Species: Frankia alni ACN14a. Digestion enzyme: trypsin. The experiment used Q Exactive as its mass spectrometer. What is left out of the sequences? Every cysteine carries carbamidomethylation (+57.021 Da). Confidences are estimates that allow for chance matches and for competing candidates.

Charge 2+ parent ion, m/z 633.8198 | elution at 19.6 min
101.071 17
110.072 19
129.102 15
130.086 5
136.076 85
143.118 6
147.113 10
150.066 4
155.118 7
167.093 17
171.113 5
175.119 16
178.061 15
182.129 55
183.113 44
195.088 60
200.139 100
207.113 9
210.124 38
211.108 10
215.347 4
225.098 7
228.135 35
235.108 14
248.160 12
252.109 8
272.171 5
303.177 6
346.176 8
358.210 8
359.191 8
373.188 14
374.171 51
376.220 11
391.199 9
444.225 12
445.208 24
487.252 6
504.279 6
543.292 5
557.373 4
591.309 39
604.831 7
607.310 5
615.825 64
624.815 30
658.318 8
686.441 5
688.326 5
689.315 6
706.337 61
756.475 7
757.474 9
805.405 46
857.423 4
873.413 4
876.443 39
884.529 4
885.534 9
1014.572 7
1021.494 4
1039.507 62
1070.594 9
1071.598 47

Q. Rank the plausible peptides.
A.
- QVYAVDSQQTK [99%]

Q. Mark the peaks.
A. 101.071 [a1]; 129.102 [y1-H2O]; 130.086 [y1-NH3]; 136.076 [imm(Y)]; 143.118 [int. AV-CO]; 147.113 [y1]; 171.113 [int. AV]; 200.139 [a2]; 207.113 [int. YA-CO]; 210.124 [b2-H2O]; 211.108 [b2-NH3]; 228.135 [b2]; 235.108 [int. YA]; 248.160 [y2]; 358.210 [y3-H2O]; 359.191 [y3-NH3]; 373.188 [b3-H2O]; 374.171 [b3-NH3]; 376.220 [y3]; 391.199 [b3]; 444.225 [b4-H2O]; 445.208 [b4-NH3]; 487.252 [y4-NH3]; 504.279 [y4]; 543.292 [b5-H2O]; 591.309 [y5]; 624.815 [precursor-H2O 2+]; 658.318 [b6-H2O]; 688.326 [y6-H2O]; 689.315 [y6-NH3]; 706.337 [y6]; 805.405 [y7]; 873.413 [b8-H2O]; 876.443 [y8]; 1021.494 [y9-H2O]; 1039.507 [y9]
Probably mixed in: GHGEQAQAVLVR (2+, m/z 632.84): 175.119 [y1]; 195.088 [b2]; 252.109 [b3]; 557.373 [y5]; 756.475 [y7]; 884.529 [y8]; 1070.594 [y10]